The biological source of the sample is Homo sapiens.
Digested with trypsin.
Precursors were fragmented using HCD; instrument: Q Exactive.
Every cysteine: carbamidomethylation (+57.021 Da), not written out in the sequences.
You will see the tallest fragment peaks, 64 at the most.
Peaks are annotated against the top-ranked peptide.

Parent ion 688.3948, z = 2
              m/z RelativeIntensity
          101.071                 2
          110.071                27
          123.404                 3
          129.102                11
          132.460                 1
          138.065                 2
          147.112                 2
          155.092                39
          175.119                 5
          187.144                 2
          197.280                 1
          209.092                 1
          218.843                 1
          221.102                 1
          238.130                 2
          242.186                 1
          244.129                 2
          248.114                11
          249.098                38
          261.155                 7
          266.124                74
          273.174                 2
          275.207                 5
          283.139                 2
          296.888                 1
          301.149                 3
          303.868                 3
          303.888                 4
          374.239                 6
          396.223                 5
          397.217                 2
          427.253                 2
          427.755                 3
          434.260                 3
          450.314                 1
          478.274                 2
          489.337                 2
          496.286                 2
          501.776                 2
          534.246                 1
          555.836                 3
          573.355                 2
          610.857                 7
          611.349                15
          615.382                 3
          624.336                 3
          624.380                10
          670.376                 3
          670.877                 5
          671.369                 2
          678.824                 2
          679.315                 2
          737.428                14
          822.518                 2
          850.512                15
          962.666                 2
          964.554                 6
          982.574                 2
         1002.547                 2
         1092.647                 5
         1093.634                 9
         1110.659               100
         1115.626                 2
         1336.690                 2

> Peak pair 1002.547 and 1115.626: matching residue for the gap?
The match is leucine or isoleucine (L/I): gap 113.079, residue mass 113.084.

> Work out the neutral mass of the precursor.
Mass (neutral) 1374.775 Da, computed as (m/z − 1.00728) × 2.

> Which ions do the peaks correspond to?
147.112 y(1), 261.155 y(2), 374.239 y(3), 615.382 y(5), 1110.659 y(11), 555.836 y(11)++, 266.124 b(2), 534.246 b(6), 1002.547 b(10), 501.776 b(10)++, 1115.626 b(11), 129.102 y(1)-H2O, 244.129 y(2)-NH3, 1093.634 y(11)-NH3, 611.349 y(12)-NH3++, 248.114 b(2)-H2O, 249.098 b(2)-NH3, 238.130 a(2), 283.139 int. QPG, 397.217 int. PGGGK, 496.286 int. PGGGKV, 101.071 imm(Q), 110.071 imm(H)

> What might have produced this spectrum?
HQPGGGKVQIINK (prob. 0.99)

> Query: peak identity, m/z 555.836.
Assignment for m/z 555.836: y(11)++, i.e. the last 11 residues (PGGGKVQIINK), charge 2+.